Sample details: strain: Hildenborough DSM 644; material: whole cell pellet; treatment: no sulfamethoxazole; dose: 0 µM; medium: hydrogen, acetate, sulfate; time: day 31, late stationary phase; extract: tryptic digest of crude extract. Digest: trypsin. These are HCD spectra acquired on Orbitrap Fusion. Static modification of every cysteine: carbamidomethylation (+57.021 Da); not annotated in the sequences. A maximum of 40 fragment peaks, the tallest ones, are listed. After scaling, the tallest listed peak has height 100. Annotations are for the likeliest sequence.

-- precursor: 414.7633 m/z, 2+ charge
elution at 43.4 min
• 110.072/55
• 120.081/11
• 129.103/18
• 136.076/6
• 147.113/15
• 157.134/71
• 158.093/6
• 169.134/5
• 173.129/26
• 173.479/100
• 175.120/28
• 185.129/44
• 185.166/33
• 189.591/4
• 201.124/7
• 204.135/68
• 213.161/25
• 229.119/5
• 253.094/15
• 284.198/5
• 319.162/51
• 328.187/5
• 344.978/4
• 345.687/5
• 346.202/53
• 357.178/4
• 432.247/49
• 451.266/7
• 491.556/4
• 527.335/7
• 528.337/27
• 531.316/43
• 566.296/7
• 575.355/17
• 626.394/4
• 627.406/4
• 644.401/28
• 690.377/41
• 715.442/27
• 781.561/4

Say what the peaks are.
* 147.113 = y1+
* 204.135 = y2+
* 319.162 = y3+
* 432.247 = y4+
* 531.316 = y5+
* 644.401 = y6+
* 715.442 = y7+
* 185.129 = b2+
* 129.103 = y1-H2O+
* 626.394 = y6-H2O+
* 157.134 = a2+
* 185.166 = internal IV-CO
* 201.124 = internal LD-CO
* 213.161 = internal IV
* 229.119 = internal LD
* 284.198 = internal AIV
* 328.187 = internal VLD

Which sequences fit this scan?
1. LAIVLDGK	confident

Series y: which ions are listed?
y1, y2, y3, y4, y5, y6 and y7.

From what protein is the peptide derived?
Protein translocase subunit SecD (secD, Q72B20), residues 301 to 308.